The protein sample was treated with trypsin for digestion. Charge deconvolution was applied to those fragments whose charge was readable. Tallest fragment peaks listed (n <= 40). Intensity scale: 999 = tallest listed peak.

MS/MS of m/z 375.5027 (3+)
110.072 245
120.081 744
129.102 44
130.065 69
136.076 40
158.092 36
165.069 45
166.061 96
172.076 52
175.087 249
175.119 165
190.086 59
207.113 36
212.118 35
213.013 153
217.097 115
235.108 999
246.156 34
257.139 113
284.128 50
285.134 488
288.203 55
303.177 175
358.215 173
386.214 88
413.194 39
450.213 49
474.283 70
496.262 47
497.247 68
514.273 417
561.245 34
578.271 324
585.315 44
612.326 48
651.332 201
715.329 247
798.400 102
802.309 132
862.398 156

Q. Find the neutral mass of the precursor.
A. 1123.486 Da, which is the difference m/z − 1.00728 multiplied by 3.

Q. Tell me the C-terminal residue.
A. Arginine, R.

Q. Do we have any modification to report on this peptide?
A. Yes, it has oxidation on M6.

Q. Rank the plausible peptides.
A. DFFHQM[+15.9949]GAR
Confidence in the match: 99%
Close rivals: nothing close

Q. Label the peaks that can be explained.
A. 175.119 = y1, 246.156 = y2, 303.177 = y3, 450.213 = y4, 578.271 = y5, 715.329 = y6, 862.398 = y7, 158.092 = y1-NH3, 386.214 = y4-CH4SO, 217.097 = y4-NH3²⁺, 514.273 = y5-CH4SO, 561.245 = y5-NH3, 651.332 = y6-CH4SO, 798.400 = y7-CH4SO, 235.108 = a2, 257.139 = int. FH-CO, 285.134 = int. FH, 413.194 = int. FHQ, 110.072 = imm H, 120.081 = imm F

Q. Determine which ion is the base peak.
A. You are looking at a2 at m/z 235.108, which corresponds to the first 2 residues (DF), charge 1+, minus CO.

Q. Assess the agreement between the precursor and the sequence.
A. The theoretical value, m/z 375.5029, yields a relative error of -0.6 ppm.

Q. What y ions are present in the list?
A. y1, y2, y3, y4, y5, y6 and y7.